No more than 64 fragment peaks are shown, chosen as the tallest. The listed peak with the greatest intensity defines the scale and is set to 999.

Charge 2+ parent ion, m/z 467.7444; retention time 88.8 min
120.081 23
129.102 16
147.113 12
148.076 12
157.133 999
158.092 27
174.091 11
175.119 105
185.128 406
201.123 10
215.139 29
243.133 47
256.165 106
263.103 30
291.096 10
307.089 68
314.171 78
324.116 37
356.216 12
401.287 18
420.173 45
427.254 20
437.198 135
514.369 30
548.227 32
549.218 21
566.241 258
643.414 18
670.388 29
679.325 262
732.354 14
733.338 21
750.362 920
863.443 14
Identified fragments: 175.12 (y1 +R); 324.12 (y2 +C[+45.9877]); 437.20 (y3 +L); 566.24 (y4 +E); 679.33 (y5 +L); 750.36 (y6 +A); 863.44 (y7 +I); 185.13 (b2 +AI); 256.17 (b3 +A); 158.09 (y1-NH3); 307.09 (y2-NH3); 420.17 (y3-NH3); 548.23 (y4-H2O); 549.22 (y4-NH3); 732.35 (y6-H2O); 733.34 (y6-NH3); 157.13 (a2); 215.14 (LE-CO internal); 243.13 (LE internal); 314.17 (ALE internal); 356.22 (LEL internal); 427.25 (IALE internal)
Best match: AIALELC[+45.9877]R
Match probability: 0.99
Modifications: methylthio (MMTS) blocking on C7; Calculated mass: 933.4776 Da; Backbone bonds with an ion: 7 of 7; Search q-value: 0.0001; Protein: dynamin GTPase (AXG93_1838s1110, A0A176WGT2); Residues: 338-345

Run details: Material from Marchantia polymorpha was analysed. Protein digestion was performed with trypsin. Tandem mass spectra were obtained on Orbitrap Exploris 480 by means of HCD fragmentation.